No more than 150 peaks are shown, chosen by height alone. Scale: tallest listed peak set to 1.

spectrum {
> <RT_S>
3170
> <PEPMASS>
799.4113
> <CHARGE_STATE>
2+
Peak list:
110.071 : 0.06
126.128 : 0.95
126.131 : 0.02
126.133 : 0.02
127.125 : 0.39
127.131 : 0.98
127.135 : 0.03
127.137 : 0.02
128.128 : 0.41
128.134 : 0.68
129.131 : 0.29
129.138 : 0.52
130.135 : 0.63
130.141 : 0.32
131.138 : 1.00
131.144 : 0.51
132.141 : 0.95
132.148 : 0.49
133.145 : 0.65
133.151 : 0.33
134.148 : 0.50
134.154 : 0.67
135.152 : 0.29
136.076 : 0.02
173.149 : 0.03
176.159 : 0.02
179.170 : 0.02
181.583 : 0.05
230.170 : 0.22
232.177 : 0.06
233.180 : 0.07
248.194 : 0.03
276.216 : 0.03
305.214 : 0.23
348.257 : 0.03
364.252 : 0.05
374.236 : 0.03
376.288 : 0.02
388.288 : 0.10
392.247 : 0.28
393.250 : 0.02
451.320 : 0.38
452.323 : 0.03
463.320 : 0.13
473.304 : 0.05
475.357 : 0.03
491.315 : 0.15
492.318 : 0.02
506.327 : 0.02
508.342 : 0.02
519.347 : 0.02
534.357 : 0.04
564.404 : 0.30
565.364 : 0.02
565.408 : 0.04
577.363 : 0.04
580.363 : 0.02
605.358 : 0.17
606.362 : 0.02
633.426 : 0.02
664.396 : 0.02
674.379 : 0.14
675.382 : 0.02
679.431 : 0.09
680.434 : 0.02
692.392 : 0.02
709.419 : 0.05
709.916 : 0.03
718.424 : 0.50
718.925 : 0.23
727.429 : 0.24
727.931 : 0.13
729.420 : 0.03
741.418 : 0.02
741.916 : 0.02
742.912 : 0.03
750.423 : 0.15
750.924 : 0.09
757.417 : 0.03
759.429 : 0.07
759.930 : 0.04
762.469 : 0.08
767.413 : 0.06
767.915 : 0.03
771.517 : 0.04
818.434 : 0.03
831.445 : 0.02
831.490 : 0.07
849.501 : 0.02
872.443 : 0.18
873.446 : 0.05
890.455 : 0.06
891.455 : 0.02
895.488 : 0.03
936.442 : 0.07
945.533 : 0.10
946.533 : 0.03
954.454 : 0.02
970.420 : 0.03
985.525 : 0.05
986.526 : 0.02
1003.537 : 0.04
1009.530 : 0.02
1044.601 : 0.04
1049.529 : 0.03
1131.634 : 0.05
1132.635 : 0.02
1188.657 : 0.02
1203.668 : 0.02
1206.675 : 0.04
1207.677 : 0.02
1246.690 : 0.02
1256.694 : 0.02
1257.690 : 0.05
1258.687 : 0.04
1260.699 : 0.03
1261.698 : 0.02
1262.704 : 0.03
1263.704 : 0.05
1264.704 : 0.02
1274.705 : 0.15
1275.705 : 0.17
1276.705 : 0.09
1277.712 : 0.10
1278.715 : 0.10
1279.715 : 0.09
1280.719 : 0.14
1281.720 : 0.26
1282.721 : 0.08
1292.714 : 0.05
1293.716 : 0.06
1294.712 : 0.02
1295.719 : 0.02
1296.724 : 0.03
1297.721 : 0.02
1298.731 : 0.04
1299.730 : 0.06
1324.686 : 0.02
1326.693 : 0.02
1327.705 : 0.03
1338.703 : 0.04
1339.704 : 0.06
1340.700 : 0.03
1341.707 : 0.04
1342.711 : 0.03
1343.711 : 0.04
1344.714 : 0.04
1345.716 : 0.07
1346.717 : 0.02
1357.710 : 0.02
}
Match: [+304.2071]-SVNS[+79.9663]M[+15.9949]DIK[+304.2071] (99%)
Elemental formula: C52[13C]14H115N12[15N]4O24PS
Error: +0.1 ppm
Share of listed intensity explained: 70%
Cleavages seen: 6 of 7
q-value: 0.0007
Protein match: Uncharacterized protein (PF3D7_1014900, Q8IJP6)
Location: 1101-1108
Taxon: Plasmodium falciparum
Peak annotations:
* 126.128 = reporter
* 126.131 = reporter
* 126.133 = reporter
* 127.125 = reporter
* 127.131 = reporter
* 127.135 = reporter
* 127.137 = reporter
* 128.128 = reporter
* 128.134 = reporter
* 129.131 = reporter
* 129.138 = reporter
* 130.135 = reporter
* 130.141 = reporter
* 131.138 = reporter
* 131.144 = reporter
* 132.141 = reporter
* 132.148 = reporter
* 133.145 = reporter
* 133.151 = reporter
* 134.148 = reporter
* 134.154 = reporter
* 135.152 = reporter
* 305.214 = whole tag
* 364.252 = a1
* 392.247 = b1
* 393.250 = b1 iso1
* 451.320 = y1
* 452.323 = y1 iso1
* 463.320 = a2
* 473.304 = b2-H2O
* 491.315 = b2
* 492.318 = b2 iso1
* 564.404 = y2
* 565.408 = y2 iso1
* 577.363 = a3
* 605.358 = b3
* 606.362 = b3 iso1
* 674.379 = b4-H3PO4
* 675.382 = b4-H3PO4 iso1
* 679.431 = y3
* 680.434 = y3 iso1
* 750.423 = p-H3PO4++
* 750.924 = p-H3PO4++ iso1
* 762.469 = y4-CH4SO
* 767.413 = p-CH4SO++
* 767.915 = p-CH4SO++ iso1
* 895.488 = y5-H3PO4
* 936.442 = b6-H3PO4
* 970.420 = b6-CH4SO
* 1009.530 = y6-H3PO4
* 1049.529 = b7-H3PO4

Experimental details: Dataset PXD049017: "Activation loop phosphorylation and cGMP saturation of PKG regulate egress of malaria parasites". The biological material was derived from Plasmodium falciparum 3D7. Recorded for this sample: strain: 3D7; material: schizonts; treatment: compound 2 for 2 h then washout for 15 min; extract: phosphopeptides (SMOAC TiO2 and Fe-NTA), high pH reversed-phase fraction; tmt mix: PKG-GFP control, pkg T695A and pkg T695E lines (rapamycin treated), 3 biological x 2 technical replicates; fraction: 4. enzyme=trypsin. Precursors were fragmented using HCD; instrument: Orbitrap Eclipse.